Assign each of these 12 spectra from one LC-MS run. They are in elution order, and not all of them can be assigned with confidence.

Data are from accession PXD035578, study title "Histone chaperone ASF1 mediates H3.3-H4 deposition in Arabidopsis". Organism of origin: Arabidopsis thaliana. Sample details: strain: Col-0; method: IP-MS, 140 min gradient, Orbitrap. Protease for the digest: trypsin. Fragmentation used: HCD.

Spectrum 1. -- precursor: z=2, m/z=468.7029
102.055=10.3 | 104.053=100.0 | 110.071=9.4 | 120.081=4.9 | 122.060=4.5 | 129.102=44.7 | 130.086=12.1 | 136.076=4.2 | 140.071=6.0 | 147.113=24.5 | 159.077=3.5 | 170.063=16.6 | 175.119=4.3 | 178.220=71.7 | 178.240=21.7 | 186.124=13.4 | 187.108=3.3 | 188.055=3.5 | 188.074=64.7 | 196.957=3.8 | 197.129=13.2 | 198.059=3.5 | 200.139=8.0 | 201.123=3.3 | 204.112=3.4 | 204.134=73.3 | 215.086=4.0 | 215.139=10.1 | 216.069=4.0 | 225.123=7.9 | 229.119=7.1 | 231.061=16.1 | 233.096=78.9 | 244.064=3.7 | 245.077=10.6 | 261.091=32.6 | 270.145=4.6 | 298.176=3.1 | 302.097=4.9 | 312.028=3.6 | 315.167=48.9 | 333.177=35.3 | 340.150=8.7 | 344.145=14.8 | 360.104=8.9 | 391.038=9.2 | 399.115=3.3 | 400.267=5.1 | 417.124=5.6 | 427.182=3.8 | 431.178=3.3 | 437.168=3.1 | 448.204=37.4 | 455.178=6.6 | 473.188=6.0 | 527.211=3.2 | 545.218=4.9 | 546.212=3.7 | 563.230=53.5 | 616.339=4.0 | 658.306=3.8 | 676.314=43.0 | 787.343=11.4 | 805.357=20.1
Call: MEIDDEGK
Estimated probability: 99%
Alternatives: none
Intensity explained: 68%
Order not shown by the fragments: none
Peak labels:
104.053	imm M
233.096	a2
204.134	y2
563.230	y5
315.167	y3-H2O
129.102	y1-H2O
676.314	y6
448.204	y4
333.177	y3
261.091	b2
147.113	y1
805.357	y7
231.061	int(DD)
344.145	int(IDD)
186.124	y2-H2O
130.086	y1-NH3
787.343	y7-H2O
245.077	int(DE)
102.055	imm E
360.104	int(DDE)
229.119	int(ID)
473.188	int(EIDD)
417.124	int(DDEG)
545.218	y5-H2O
302.097	int(DEG)
658.306	y6-H2O
201.123	int(ID-CO)
187.108	y2-NH3
431.178	y4-NH3

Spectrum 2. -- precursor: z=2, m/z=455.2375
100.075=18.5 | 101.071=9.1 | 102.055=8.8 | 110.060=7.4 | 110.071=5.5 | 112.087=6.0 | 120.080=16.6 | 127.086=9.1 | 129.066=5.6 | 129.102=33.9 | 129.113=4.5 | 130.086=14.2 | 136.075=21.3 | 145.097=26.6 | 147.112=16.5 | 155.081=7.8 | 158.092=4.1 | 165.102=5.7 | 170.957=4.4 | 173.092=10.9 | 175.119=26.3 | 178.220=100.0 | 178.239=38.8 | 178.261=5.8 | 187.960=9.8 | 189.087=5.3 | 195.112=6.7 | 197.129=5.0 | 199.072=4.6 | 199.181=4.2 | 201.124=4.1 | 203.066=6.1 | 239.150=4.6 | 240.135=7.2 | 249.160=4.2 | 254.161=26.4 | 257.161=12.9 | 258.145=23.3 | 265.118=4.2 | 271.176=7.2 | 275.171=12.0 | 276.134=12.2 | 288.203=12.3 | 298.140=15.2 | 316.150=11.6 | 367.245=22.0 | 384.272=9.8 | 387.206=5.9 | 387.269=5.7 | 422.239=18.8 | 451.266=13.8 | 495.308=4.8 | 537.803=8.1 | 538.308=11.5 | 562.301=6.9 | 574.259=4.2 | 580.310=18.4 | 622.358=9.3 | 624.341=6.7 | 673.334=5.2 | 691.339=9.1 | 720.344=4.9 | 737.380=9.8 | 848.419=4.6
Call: ATDSLFQK
Estimated probability: 85%
Alternatives: none
Intensity explained: 32%
Order not shown by the fragments: A1-T2, S4-L5
Peak labels:
129.102	y1-H2O
145.097	a2
258.145	y2-NH3
422.239	y3
120.080	imm F
147.112	y1
298.140	int(DSL-H2O)
130.086	y1-NH3
257.161	y2-H2O
275.171	y2
316.150	int(DSL)
173.092	b2
737.380	y6
622.358	y5
101.071	imm Q
155.081	b2-H2O

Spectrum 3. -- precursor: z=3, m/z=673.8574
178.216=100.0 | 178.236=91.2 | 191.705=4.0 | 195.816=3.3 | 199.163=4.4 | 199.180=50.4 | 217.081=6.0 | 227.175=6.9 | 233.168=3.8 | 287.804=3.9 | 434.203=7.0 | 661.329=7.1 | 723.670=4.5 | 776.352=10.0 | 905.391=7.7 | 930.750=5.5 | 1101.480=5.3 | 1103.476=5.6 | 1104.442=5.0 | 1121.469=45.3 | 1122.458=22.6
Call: unassigned

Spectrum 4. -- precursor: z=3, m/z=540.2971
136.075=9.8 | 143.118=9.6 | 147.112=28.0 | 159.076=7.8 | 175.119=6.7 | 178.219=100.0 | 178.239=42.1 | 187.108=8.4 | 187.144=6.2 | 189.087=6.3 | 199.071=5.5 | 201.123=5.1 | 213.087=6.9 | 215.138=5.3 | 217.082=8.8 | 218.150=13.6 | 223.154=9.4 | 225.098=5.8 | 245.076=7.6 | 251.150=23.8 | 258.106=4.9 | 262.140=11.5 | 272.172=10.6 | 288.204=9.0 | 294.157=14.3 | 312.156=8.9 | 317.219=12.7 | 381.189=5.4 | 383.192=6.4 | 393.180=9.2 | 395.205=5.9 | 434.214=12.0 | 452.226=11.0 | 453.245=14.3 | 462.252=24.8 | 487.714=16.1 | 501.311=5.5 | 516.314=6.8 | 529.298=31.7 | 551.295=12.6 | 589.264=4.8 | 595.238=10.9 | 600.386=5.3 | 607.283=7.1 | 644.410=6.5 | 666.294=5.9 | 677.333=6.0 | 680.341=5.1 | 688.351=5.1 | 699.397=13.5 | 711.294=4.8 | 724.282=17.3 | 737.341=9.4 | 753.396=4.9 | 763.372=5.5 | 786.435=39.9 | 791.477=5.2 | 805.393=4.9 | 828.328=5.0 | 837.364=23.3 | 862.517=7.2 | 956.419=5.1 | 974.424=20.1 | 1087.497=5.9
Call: LKEEQEAFKVELR
Estimated probability: 90%
Alternatives: none
Intensity explained: 6%
Order not shown by the fragments: K2-E6, V10-E11
Peak labels:
288.204	y2
862.517	y7
516.314	y4
175.119	y1
644.410	y5
791.477	y6
753.396	y12(2+)
Probable co-eluting peptide: ASEDELHLESDMDK (3+, m/z 540.24): y1 147.112, b2 159.076, y2 262.140, y3 393.180, y5 595.238, y6 724.282, y7 837.364, y8 974.424

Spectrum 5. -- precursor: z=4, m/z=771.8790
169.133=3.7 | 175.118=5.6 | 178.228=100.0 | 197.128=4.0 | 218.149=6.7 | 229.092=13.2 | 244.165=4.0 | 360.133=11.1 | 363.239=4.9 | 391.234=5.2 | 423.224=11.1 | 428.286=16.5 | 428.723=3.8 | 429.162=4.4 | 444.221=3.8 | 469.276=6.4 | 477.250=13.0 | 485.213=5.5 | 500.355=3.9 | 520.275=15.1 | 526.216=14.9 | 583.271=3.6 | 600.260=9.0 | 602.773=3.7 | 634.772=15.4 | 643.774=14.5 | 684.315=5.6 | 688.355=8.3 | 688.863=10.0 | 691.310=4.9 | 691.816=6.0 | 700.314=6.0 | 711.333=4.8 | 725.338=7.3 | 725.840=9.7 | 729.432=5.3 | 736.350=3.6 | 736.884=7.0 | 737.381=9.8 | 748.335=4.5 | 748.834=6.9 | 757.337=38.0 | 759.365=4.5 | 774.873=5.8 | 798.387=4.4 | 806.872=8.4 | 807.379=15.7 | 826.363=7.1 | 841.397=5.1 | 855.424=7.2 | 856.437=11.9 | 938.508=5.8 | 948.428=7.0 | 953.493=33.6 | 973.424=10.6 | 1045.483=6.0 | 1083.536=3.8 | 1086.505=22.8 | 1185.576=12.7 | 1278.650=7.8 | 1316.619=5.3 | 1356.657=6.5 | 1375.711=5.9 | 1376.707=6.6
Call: ARTDHM(ox)IQDDSLNVPPPVEPPTDDPIAK
Estimated probability: 90%
Alternatives: none
Intensity explained: 52%
Order not shown by the fragments: A1-D4, H5-I7, Q8-D10, P17-E19, P21-D24, P25-I26, A27-K28
Peak labels:
757.337	b13(2+)
953.493	y9
428.286	y4
807.379	b14(2+) 13C
634.772	b11-H2O(2+)
520.275	int(PPPVE)
526.216	int(PPTDD)
643.774	b11(2+)
477.250	y9(2+)
856.437	y8
423.224	int(PPVE)
688.863	y13(2+) 13C
737.381	y14(2+) 13C
600.260	b10(2+)
806.872	b14(2+)
688.355	y13(2+)
1278.650	y12
736.884	y14(2+)
748.834	b13-H2O(2+) 13C
218.149	y2
1376.707	y13 13C
691.816	b12-H2O(2+) 13C
700.314	b12(2+)
1375.711	y13
391.234	int(VPPP)
841.397	b7
691.310	b12-H2O(2+)
711.333	b19(3+)
748.335	b13-H2O(2+)
429.162	int(PTDD)
428.723	y8(2+)
444.221	b4

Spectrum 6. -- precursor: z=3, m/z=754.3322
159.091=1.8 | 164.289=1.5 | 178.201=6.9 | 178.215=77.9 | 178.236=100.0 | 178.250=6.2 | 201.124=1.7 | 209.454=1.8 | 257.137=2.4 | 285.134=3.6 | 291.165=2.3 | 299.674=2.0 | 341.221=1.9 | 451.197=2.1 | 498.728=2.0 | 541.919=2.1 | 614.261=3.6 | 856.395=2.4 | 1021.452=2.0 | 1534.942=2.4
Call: FHIDM(ox)HTFC(cam)TVLEYC(cam)SGK
Estimated probability: 90%
Alternatives: none
Intensity explained: 7%
Order not shown by the fragments: F1-H2, I3-V11, L12-E13, S16-K18
Peak labels:
614.261	y5
285.134	b2
257.137	a2
856.395	y7
291.165	y3
451.197	y4

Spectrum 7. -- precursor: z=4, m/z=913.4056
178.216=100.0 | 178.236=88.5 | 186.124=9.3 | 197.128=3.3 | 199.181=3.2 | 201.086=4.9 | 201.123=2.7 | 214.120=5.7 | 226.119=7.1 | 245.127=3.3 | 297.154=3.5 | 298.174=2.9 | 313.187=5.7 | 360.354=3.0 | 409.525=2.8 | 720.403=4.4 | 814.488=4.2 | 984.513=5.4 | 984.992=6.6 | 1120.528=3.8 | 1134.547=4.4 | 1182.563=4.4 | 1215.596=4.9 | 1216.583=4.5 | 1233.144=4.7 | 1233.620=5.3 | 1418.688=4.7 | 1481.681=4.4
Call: no reliable match

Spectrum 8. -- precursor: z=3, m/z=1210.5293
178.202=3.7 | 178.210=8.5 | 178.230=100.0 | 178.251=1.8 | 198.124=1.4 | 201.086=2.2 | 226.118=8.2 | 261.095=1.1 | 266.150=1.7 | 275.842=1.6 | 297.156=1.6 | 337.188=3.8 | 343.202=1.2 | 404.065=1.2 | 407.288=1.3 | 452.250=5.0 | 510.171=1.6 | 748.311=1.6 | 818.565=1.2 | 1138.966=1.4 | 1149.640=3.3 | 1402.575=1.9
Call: unknown

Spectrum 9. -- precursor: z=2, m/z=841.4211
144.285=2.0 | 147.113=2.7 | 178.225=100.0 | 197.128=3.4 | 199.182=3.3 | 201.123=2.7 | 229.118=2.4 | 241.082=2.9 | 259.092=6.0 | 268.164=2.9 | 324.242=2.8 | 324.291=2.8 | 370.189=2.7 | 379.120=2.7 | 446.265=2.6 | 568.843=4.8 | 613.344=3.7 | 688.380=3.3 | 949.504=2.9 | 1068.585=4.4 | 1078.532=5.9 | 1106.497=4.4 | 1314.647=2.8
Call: unknown

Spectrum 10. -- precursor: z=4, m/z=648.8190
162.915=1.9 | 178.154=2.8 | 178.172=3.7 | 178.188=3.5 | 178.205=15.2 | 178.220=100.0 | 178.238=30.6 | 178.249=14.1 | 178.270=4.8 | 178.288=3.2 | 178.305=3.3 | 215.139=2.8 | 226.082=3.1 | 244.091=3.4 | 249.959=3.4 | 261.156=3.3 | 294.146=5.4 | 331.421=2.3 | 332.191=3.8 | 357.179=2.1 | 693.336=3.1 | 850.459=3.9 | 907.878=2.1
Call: ENLENYGAYHMGHLLLEYIANK
Estimated probability: 60%
Alternatives: none
Peak labels:
850.459	y7
332.191	y3
244.091	b2
261.156	y2
226.082	b2-H2O
357.179	b3

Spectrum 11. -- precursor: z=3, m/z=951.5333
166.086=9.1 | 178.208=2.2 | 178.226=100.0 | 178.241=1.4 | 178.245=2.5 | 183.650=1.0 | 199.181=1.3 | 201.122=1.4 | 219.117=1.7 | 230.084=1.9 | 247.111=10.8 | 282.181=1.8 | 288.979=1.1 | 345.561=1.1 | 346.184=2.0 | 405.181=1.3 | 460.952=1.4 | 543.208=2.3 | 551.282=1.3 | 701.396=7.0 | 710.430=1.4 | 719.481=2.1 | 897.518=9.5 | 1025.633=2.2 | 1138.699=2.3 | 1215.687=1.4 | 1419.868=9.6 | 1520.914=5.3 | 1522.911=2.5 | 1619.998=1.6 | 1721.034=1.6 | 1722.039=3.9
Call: VM(ox)VSASDAELLTVTPAILKPVPLWTGK
Estimated probability: 90%
Alternatives: none
Intensity explained: 29%
Order not shown by the fragments: V1-M2, S4-L11, P15-I17, L18-K19, P20-V21, P22-K27
Peak labels:
247.111	b2
1419.868	y13
897.518	y8
701.396	y6
1520.914	y14
1138.699	y10
346.184	b3
282.181	b3-CH4SO
219.117	a2
1619.998	y15
1721.034	y16
710.430	y13(2+)
405.181	int(M(ox)VSA)

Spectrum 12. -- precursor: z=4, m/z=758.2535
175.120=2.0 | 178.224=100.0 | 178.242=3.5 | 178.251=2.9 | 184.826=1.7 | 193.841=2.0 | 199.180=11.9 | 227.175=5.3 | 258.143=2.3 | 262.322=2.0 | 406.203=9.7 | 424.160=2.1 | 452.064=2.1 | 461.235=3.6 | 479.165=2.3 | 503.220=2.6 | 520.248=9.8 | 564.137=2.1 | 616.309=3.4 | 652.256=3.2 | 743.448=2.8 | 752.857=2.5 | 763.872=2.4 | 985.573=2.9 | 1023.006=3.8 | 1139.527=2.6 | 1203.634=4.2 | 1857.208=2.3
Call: no peptide assigned